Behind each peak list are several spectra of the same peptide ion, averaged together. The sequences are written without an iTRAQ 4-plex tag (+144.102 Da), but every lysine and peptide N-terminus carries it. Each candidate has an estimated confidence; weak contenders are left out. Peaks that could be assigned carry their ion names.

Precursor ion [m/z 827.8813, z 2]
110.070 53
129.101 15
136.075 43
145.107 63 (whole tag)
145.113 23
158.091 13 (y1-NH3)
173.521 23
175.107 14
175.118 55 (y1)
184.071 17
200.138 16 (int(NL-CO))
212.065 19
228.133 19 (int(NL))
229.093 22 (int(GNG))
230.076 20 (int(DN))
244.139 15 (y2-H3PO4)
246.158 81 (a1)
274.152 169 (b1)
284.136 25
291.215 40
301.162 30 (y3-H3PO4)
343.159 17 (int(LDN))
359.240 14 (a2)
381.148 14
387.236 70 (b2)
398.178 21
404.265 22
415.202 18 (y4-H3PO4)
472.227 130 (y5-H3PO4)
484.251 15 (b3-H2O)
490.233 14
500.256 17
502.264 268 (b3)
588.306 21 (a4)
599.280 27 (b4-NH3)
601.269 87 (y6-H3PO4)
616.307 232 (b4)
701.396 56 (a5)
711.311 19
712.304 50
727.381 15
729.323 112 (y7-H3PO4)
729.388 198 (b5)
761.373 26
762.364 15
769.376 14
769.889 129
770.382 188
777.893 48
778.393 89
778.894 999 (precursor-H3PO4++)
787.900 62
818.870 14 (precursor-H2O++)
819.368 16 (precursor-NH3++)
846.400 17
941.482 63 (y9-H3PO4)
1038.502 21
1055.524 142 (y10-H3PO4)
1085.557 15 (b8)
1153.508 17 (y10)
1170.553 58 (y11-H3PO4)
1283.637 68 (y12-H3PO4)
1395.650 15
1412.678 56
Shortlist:
  ELDNLVQEGNGS[+79.9663]R | 99%
Mods: phosphorylation on S12 | Chemical formula: C61[13C]3H108N20[15N]O28P | Monoisotopic mass: 1653.7481 Da | Intensity explained: 74% | Organism: Plasmodium falciparum | Residues the ladder does not order: V6-E8, G9-S12

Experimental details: Material from Plasmodium falciparum was analysed. Fragmentation by HCD.